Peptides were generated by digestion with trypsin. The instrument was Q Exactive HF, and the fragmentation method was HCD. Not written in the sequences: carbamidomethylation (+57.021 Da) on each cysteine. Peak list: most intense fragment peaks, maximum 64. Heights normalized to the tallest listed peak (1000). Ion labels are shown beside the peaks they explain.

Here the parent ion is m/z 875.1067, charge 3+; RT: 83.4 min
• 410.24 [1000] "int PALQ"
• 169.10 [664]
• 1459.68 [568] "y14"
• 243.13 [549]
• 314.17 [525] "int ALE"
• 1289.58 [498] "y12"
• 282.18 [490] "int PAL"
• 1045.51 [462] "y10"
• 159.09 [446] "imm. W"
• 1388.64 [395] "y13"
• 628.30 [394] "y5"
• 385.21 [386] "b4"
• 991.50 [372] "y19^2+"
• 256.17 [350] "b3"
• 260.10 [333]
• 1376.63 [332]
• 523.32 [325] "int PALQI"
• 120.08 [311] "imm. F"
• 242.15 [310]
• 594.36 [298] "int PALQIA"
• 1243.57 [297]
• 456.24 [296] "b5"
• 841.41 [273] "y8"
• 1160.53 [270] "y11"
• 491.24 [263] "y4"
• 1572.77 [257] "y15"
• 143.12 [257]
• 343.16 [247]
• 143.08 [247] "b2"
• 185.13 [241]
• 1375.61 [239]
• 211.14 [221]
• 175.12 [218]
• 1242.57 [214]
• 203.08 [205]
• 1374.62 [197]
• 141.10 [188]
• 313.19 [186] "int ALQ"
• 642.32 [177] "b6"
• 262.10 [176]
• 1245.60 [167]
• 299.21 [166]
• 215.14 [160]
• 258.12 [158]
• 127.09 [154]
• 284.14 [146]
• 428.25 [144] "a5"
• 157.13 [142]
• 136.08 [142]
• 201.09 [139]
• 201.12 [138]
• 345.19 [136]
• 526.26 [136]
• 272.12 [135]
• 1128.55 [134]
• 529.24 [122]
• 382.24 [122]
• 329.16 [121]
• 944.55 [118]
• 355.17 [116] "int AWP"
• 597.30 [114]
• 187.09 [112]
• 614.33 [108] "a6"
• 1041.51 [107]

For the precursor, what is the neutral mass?
In daltons, 2622.298, from (m/z − 1.00728) × 3.

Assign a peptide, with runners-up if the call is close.
AALEAWPALQIAVEN[+0.9840]GFGGVHSQEK 99%